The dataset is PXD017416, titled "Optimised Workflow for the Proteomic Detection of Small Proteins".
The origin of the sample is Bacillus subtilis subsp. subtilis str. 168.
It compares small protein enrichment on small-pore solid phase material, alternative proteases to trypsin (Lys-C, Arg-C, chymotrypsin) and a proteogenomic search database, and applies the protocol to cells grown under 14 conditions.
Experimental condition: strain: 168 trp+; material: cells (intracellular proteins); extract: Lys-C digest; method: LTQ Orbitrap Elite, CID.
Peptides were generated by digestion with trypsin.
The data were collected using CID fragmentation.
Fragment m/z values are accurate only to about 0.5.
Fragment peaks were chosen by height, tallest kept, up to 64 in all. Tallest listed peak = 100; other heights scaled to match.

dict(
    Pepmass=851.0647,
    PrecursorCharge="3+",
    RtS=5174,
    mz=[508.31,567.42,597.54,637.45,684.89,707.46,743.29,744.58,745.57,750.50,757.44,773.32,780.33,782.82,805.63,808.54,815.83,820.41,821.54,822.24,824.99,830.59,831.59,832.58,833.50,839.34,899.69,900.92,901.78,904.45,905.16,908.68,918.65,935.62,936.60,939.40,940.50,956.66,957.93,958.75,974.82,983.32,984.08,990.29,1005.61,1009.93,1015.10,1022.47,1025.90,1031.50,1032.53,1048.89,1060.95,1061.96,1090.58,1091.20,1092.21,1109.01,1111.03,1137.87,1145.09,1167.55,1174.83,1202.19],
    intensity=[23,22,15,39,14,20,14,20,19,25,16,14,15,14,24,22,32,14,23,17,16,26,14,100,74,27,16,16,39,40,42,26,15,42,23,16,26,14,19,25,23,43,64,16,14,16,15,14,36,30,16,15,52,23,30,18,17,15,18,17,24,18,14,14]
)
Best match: GAEITISASGADEN[Deamidated]DALNALEETMK (weak); GAEITISASGADENDALNALEETMK as its M+1 isotope (very weak); GAEITISASGADENDALN[Deamidated]ALEETMK (very weak)
From protein: Phosphocarrier protein HPr (ptsH, P08877)
Location: 58-82
Organism: Bacillus subtilis
Matched peaks (first sequence): 508.31 is y4, 567.42 is b6-H2O, 637.45 is y5, 750.50 is y6, 821.54 is y7, 830.59 is b9, 831.59 is b9 iso1, 901.78 is b19++, 905.16 is y17++, 935.62 is y8, 936.60 is y8 iso1, 984.08 is y19++, 1091.20 is y21++, 1137.87 is b23++